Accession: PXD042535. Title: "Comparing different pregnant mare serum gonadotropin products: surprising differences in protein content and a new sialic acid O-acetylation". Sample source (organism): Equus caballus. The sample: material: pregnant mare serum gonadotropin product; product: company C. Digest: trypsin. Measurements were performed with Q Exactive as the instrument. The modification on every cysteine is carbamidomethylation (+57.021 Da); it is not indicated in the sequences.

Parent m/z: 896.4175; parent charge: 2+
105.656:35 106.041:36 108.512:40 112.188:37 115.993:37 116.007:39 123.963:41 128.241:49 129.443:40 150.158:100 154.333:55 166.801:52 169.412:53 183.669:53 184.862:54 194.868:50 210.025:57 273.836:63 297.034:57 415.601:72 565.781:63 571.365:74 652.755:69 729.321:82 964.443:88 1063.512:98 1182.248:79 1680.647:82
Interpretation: HEYAEVVFTANDSGPR
Confidence: 0.60
Measured neutral mass: 1790.820 Da
Matched peaks:
964.443	y9
1063.512	y10
729.321	b6